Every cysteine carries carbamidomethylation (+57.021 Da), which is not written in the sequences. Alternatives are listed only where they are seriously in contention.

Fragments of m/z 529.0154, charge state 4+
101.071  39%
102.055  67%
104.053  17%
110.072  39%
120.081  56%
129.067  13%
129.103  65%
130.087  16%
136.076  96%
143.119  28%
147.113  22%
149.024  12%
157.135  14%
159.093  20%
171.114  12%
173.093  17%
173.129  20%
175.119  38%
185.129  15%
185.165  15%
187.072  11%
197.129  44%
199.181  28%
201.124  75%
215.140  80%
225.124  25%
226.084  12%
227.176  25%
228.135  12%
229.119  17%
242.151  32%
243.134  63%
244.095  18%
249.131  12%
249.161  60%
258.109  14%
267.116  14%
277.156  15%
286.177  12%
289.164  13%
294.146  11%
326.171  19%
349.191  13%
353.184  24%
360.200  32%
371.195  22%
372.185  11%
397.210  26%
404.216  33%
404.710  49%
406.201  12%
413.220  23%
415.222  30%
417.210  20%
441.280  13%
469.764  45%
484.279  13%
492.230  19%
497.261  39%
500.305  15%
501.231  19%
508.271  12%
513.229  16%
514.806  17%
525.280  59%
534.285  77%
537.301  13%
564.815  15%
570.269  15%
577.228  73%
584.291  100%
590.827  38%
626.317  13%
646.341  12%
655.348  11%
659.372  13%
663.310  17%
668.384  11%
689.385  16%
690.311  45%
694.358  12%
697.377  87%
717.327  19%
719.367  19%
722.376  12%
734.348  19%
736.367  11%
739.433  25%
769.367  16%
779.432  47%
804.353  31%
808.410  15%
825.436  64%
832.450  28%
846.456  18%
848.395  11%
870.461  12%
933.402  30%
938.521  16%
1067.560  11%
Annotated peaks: 175.119 y1, 289.164 y2, 360.200 y3, 497.261 y4, 249.131 y4++, 584.291 y5, 697.377 y6, 349.191 y6++, 825.436 y7, 413.220 y7++, 938.521 y8, 469.764 y8++, 1067.560 y9, 534.285 y9++, 590.827 y10++, 655.348 y11++, 577.228 b5, 690.311 b6, 804.353 b7, 933.402 b8, 808.410 y7-NH3, 404.216 y7-H2O++, 404.710 y7-NH3++, 525.280 y9-H2O++, 646.341 y11-H2O++, 513.229 b5-CH4SO, 626.317 b6-CH4SO, 353.184 EIQ-H2O internal, 371.195 EIQ internal, 484.279 IEIQ internal, 101.071 imm Q, 102.055 imm E, 104.053 imm M, 110.072 imm H
Sequences that fit: {"KM[Oxidation]EGDLNEIEIQLSHANR": "confident, 99%"}
PTMs: oxidation on M2; Chemical formula: C87H145N27O32S; Theoretical neutral mass: 2112.0270 Da; Precursor mass error: +2.6 ppm; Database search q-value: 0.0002; Source protein: Myosin-3 (Myh3, P13541); Position in protein: 1618-1635

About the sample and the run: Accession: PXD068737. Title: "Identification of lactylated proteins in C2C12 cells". The sample was prepared from Mus musculus. The study examines a lactate-responsive subtype of mitochondria-derived vesicles in mouse C2C12 muscle cells. Cells treated with lactate were lysed and lactylated proteins were enriched by immunoprecipitation with an anti-lactyl-lysine antibody and identified by LC-MS/MS. A single immunoprecipitation run is deposited. C2C12 cells treated with 50 mM lactate; lysates immunoprecipitated with anti-lactyl antibody; LC-MS/MS on Orbitrap Exploris 480. Conditions of this sample: strain: C2C12; material: cells; treatment: lactate; dose: 50 mM; extract: anti-lactyl-lysine immunoprecipitation. enzyme=trypsin. Run on Orbitrap Exploris 480, fragmented with HCD.